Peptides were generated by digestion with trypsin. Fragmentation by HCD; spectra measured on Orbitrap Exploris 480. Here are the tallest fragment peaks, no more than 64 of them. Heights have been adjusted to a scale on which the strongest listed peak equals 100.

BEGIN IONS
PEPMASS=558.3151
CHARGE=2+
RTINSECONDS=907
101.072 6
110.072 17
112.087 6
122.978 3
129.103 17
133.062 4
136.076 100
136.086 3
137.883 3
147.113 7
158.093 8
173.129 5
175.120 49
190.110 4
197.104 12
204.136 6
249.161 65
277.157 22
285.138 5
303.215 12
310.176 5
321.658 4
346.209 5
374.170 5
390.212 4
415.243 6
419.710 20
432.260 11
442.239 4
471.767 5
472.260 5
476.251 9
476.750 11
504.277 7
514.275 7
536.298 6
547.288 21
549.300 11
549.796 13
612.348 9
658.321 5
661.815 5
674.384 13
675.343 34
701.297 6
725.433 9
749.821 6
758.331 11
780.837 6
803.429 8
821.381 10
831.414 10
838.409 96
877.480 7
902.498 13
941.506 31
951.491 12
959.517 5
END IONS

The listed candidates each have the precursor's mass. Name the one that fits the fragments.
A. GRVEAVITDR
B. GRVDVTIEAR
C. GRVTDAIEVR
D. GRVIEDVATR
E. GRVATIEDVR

A fits best. Number of matched b and y ions: 9 for A, 4 for B, 4 for C, 4 for D and 4 for E.

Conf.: 99%
Peak assignments:
112.09 imm(R-NH3)
158.09 y1-NH3
175.12 y1
197.10 b2-NH3
374.17 y3-NH3
442.24 b4
504.28 y4
549.80 precursor-NH3++
612.35 b6
674.38 y6
725.43 b7
803.43 y7
902.50 y8
941.51 b9